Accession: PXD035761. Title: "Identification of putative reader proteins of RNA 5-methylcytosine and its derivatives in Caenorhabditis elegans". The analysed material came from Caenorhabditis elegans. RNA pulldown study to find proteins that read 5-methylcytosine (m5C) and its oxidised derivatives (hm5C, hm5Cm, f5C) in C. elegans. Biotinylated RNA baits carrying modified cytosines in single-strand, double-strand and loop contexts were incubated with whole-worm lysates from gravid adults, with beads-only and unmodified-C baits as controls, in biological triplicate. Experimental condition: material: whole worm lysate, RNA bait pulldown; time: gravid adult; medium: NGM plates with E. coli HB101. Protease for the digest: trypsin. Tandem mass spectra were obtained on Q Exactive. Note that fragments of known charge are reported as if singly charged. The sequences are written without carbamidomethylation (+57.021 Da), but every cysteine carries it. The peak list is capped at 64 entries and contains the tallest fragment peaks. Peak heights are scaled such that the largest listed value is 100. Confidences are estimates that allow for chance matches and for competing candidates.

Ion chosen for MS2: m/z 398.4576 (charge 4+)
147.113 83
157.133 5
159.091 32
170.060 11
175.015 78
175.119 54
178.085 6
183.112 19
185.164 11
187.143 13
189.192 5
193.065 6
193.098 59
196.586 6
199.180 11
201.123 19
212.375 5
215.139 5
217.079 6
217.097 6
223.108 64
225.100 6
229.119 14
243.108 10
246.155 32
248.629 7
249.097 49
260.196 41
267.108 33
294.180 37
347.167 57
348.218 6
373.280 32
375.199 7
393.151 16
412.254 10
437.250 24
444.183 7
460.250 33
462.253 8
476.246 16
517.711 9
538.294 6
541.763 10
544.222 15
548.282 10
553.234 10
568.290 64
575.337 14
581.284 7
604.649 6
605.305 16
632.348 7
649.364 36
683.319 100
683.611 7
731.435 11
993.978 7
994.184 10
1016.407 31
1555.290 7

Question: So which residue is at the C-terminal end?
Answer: K, lysine.

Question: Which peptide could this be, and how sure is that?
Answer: EHGSLDEHEAILLK [0.99]

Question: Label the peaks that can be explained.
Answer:
ion	m/z
y1	147.113
b2-H2O	249.097
y2	260.196
b2	267.108
y3	373.280
b9-H2O	1016.407
b4-H2O	393.151
b10-H2O++	544.222
y3++	187.143
y7++	412.254
b10++	553.234
b9++	517.711
b8-H2O++	444.183

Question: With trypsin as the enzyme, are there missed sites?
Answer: There are none.

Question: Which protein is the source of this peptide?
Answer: Pre-mRNA-processing factor 6 (prp-6, Q9GRZ2), residues 612 to 625.

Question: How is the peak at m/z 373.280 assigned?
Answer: m/z 373.280: y3, the last 3 residues (LLK), charge 1+.